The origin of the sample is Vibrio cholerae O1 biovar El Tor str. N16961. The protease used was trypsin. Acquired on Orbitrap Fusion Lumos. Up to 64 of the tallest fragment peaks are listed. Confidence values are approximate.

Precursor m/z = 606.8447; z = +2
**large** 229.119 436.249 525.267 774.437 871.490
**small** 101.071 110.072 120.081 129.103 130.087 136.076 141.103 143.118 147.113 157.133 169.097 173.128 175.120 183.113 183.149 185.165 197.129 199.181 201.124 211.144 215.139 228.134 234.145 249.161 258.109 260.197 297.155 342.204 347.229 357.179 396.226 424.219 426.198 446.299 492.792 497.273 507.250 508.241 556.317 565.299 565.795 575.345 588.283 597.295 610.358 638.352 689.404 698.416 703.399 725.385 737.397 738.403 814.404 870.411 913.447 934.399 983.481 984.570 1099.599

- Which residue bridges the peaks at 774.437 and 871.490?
  The spacing comes out at 97.053. That corresponds to proline (P), residue mass 97.053.

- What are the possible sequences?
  {"LDIPAQEVISK": "99%"}

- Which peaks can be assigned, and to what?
  101.071 = immonium Q, 129.103 = y1-H2O, 130.087 = y1-NH3, 141.103 = internal PA-CO, 147.113 = y1, 169.097 = internal PA, 183.149 = internal IP-CO, 201.124 = a2, 211.144 = internal IP, 229.119 = b2, 234.145 = y2, 258.109 = internal QE, 297.155 = internal PAQ, 342.204 = b3, 347.229 = y3, 357.179 = internal QEV, 426.198 = internal PAQE, 436.249 = y8^2, 446.299 = y4, 492.792 = y9^2, 525.267 = internal PAQEV, 575.345 = y5, 610.358 = a6, 638.352 = b6, 703.399 = y6, 774.437 = y7, 871.490 = y8, 984.570 = y9, 1099.599 = y10